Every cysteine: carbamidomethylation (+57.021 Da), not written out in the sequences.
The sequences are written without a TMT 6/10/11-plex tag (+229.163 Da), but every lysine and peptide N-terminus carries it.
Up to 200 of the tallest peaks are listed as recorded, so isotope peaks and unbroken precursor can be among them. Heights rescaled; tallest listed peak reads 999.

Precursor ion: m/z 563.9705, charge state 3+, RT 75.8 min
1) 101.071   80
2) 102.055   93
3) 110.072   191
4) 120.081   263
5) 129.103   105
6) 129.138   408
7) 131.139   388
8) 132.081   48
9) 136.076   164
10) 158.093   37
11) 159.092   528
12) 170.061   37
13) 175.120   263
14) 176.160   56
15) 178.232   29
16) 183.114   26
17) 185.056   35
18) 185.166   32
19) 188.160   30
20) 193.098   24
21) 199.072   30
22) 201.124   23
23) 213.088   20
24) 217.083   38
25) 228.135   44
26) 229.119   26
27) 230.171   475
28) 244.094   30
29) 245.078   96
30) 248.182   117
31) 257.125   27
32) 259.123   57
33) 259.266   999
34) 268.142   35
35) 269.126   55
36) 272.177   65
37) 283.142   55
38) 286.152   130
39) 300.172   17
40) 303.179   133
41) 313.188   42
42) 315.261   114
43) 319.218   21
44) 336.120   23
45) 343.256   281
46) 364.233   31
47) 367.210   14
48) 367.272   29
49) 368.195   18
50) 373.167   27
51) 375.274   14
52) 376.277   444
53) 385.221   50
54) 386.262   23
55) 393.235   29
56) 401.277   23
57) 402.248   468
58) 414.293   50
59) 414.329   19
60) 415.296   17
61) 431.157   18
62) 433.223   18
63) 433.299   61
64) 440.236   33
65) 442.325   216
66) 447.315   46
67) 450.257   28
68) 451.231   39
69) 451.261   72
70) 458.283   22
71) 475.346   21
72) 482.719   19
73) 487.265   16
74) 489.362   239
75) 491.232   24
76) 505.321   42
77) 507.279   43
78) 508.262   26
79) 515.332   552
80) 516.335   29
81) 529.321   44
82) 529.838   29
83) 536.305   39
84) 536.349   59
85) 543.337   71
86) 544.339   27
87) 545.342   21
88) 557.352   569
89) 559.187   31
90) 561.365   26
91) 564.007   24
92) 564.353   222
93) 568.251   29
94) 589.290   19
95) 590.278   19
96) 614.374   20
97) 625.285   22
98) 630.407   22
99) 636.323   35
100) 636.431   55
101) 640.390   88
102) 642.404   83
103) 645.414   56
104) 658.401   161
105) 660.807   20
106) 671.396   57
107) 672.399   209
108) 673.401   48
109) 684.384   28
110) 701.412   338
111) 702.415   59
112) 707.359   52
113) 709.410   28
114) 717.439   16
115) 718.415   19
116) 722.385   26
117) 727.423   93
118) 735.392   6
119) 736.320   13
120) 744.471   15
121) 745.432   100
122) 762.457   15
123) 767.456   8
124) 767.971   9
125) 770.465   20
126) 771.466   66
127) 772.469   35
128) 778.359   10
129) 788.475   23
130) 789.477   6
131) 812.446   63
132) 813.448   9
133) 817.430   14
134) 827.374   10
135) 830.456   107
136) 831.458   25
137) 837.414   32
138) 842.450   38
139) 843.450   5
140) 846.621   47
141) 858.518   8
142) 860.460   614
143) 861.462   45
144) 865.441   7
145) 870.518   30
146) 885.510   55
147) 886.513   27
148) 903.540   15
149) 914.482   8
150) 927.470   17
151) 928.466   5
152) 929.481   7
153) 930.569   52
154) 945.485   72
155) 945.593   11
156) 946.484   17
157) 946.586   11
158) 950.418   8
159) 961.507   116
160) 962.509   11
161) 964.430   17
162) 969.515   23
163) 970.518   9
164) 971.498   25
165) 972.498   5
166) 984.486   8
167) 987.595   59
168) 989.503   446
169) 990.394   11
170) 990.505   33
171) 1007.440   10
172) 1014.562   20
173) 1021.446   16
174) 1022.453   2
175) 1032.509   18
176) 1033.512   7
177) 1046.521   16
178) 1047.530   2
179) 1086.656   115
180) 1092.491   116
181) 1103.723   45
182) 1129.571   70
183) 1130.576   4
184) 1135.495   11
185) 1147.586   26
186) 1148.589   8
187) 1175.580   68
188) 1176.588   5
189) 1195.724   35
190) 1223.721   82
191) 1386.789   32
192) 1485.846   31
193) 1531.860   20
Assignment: IVDTSDEWIVQR
P(correct): 99%
Modified residues: only the fixed ones
Formula: C72[13C]4H121N18[15N]O24
Monoisotopic mass: 1688.8936 Da
Intensity explained: 54%
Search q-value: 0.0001
Taxon: Bacillus subtilis
Peak assignments: 101.071 is Q immonium; 102.055 is E immonium; 129.138 is tag reporter; 131.139 is tag reporter; 158.093 is y1-NH3; 159.092 is W immonium; 175.120 is y1; 199.072 is int. DT-H2O; 217.083 is int. DT; 228.135 is int. VQ; 230.171 is whole tag; 245.078 is int. DE; 272.177 is int. WI-CO; 286.152 is y2-NH3; 300.172 is int. WI; 303.179 is y2; 315.261 is a1; 343.256 is b1; 385.221 is y3-NH3; 402.248 is y3; 414.329 is a2; 431.157 is int. DEW; 442.325 is b2; 515.332 is y4; 516.335 is y4 iso1; 557.352 is b3; 630.407 is a4; 640.390 is b4-H2O; 658.401 is b4; 684.384 is y5-NH3; 701.412 is y5; 702.415 is y5 iso1; 717.439 is a5; 727.423 is b5-H2O; 745.432 is b5; 812.446 is y6-H2O; 813.448 is y6-H2O iso1; 830.456 is y6; 831.458 is y6 iso1; 842.450 is b6-H2O; 843.450 is b6-H2O iso1; 860.460 is b6; 861.462 is b6 iso1; 927.470 is y7-H2O; 928.466 is y7-H2O iso1; 945.485 is y7; 946.484 is y7 iso1; 961.507 is a7; 962.509 is a7 iso1; 971.498 is b7-H2O; 972.498 is b7-H2O iso1; 989.503 is b7; 990.505 is b7 iso1; 1032.509 is y8; 1033.512 is y8 iso1; 1147.586 is a8; 1148.589 is a8 iso1; 1175.580 is b8; 1176.588 is b8 iso1

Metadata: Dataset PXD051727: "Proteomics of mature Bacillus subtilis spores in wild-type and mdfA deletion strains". Sampled organism(s): Bacillus subtilis PY79. Proteolytic enzyme: trypsin. Acquisition instrument: Orbitrap Fusion.